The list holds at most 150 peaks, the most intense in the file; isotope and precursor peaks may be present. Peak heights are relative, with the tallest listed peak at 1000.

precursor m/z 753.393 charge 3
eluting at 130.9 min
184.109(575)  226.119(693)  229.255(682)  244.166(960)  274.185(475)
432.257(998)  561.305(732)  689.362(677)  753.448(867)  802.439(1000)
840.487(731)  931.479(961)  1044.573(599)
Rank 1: KEDLQLIMNELELQEGTVR
Confidence: fairly high
PTMs: none | Explained intensity: 62% | Backbone bonds with an ion: 8 of 18 | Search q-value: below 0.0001 | From protein: Nascent polypeptide-associated complex subunit alpha-like UBA domain-containing protein (CELE_F13G3.10, G5ECC1) | Taxon: Caenorhabditis elegans | Precursor neutral mass: 2257.157 Da | Order not fixed by the main ion series: K1-I7, M8-E10, G16-T17, V18-R19
Assignments: 274.19 -> y2, 432.26 -> y4, 561.31 -> y5, 689.36 -> y6, 802.44 -> y7, 840.49 -> b7, 931.48 -> y8, 1044.57 -> y9

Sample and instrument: Source organism: Caenorhabditis elegans. Sample conditions: material: whole animals, neuronal proteins labelled by TurboID; genotype: pan-neuronal pkc-1(A160E) gain of function; pan-neuronal TurboID; time: young adult; extract: streptavidin-enriched proteins, total peptides. The peptides result from digestion with trypsin. Fragmentation by HCD; spectra measured on Q Exactive HF.